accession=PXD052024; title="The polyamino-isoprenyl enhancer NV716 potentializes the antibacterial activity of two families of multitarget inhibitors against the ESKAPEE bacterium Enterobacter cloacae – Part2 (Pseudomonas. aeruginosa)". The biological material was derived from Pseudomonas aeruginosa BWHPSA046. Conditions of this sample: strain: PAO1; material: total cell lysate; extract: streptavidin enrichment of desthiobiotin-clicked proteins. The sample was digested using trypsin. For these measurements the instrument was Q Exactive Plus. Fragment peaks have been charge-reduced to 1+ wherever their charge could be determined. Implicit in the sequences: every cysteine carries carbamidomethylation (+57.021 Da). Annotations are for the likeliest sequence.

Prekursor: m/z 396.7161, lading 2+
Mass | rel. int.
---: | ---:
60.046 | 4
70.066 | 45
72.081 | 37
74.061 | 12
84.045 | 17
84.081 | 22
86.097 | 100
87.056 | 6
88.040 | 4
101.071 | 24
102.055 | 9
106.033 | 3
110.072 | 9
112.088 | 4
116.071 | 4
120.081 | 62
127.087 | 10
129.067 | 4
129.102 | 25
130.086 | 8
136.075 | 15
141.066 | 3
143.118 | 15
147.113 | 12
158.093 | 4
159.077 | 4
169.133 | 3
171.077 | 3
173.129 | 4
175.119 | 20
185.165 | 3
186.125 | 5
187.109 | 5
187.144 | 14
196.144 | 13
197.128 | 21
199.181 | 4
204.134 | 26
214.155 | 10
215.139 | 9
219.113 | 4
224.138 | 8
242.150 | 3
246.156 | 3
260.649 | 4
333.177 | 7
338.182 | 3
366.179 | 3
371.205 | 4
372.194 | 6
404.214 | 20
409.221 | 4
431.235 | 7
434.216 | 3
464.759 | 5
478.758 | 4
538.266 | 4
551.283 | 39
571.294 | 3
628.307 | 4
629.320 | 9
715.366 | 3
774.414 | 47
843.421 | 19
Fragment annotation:
  84.045 immonium E-18
  84.081 immonium K-17
  86.097 immonium L/I
  101.071 a1
  102.055 immonium E
  120.081 immonium F
  129.102 y1-18
  130.086 y1-17
  147.113 y1
  186.125 y2-18
  187.109 y2-17
  204.134 y2
  214.155 a2
  219.113 internal FA
  224.138 b2-18
  242.150 b2
  333.177 y3
  371.205 b3-18
  372.194 b3-17
  404.214 y4
  551.283 y5
  628.307 b6-18
Hits: {"QLFAEGK": "99%"}
PTMs: none
Calculated monoisotopic mass: 791.4178 Da
Matched intensity: 51%
Cleavages seen: 5 of 6
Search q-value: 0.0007
Taxon: Pseudomonas aeruginosa